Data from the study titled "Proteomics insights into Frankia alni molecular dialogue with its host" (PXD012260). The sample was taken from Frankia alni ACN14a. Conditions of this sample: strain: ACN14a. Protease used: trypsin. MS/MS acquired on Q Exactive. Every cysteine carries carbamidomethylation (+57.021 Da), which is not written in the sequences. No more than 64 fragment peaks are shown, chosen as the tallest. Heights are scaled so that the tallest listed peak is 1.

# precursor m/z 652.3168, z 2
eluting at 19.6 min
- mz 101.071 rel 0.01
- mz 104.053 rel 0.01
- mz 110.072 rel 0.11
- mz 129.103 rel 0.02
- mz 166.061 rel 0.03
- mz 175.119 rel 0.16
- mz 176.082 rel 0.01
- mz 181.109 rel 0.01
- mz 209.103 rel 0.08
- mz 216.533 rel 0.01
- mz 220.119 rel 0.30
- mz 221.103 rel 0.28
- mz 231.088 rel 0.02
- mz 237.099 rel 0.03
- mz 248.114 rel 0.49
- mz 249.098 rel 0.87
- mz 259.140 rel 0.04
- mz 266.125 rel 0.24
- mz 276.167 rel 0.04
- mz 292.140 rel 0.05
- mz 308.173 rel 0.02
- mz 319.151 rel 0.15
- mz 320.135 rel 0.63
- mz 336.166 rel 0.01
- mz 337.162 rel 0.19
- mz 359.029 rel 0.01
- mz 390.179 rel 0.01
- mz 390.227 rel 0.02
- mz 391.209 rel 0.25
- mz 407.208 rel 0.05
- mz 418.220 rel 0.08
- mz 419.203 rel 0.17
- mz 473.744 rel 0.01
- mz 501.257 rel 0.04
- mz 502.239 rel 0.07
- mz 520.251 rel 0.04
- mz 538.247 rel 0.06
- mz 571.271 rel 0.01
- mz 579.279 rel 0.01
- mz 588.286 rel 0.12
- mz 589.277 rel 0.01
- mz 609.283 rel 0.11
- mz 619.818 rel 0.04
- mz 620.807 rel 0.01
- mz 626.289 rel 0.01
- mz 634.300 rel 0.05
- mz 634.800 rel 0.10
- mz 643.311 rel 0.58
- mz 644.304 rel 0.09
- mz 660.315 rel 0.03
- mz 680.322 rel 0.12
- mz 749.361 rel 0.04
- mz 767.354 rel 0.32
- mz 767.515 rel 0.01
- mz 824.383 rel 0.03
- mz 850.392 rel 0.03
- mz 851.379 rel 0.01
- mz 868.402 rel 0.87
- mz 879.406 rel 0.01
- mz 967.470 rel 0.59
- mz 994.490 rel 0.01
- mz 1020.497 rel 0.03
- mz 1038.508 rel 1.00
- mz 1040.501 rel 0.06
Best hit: QHAVTSAAMMTR
P(correct): 99%
Other contenders: none
Mods: none
Chemical formula: C52H90N18O17S2
Matched intensity: 82%
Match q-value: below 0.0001
Organism: Frankia alni
Observed mass: 1302.619 Da
Assigned peaks: a1 at 101.071; Imm-M at 104.053; Imm-H at 110.072; y1 at 175.119; internal-HA-CO at 181.109; internal-HA at 209.103; b2-H2O at 248.114; b2-NH3 at 249.098; y2-NH3 at 259.140; b2 at 266.125; y2 at 276.167; internal-HAV at 308.173; b3-H2O at 319.151; b3-NH3 at 320.135; b3 at 337.162; y3-NH3 at 390.179; y3 at 407.208; b4-H2O at 418.220; b4-NH3 at 419.203; b5-NH3 at 520.251; y4 at 538.247; y11-H2O^2 at 579.279; y11^2 at 588.286; y5 at 609.283; p-H2O^2 at 643.311; y6 at 680.322; b8-NH3 at 749.361; y7 at 767.354; y8-H2O at 850.392; y8-NH3 at 851.379; y8 at 868.402; b9-H2O at 879.406; y9 at 967.470; y10-H2O at 1020.497; y10 at 1038.508